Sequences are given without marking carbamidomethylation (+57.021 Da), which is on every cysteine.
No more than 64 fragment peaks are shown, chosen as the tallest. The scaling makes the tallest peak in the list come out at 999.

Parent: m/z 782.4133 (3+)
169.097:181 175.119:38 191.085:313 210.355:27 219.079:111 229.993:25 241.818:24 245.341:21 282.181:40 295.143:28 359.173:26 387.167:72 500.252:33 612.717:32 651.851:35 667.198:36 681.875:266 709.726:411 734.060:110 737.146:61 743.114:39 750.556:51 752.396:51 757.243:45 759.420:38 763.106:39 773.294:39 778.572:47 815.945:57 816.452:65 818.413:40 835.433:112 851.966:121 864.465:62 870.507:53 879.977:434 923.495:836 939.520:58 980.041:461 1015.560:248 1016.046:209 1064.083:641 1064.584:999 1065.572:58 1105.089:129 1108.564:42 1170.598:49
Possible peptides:
1. M[Oxidation]APALSGANLTSPR[Dimethyl]VPLSAYER, probability 35%
Observed mass: 2344.218 Da
Fragment matches: y1+ (175.12) | y7+ (835.43) | y11++ (651.85) | y14++ (815.95) | y16++ (879.98) | y17++ (923.50) | y18++ (980.04) | y19++ (1015.56) | y20++ (1064.08) | y20+++ (709.73) | b2+ (219.08) | b4+ (387.17) | b5+ (500.25) | y7-NH3+ (818.41) | b17-H2O++ (851.97) | a2+ (191.09) | a4+ (359.17) | internal AP (169.10) | internal PAL (282.18) | y14++ M+1 (816.45) | y20++ M+1 (1064.58)

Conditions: Sample species: Homo sapiens. The digest was prepared with trypsin. Fragmentation method: HCD.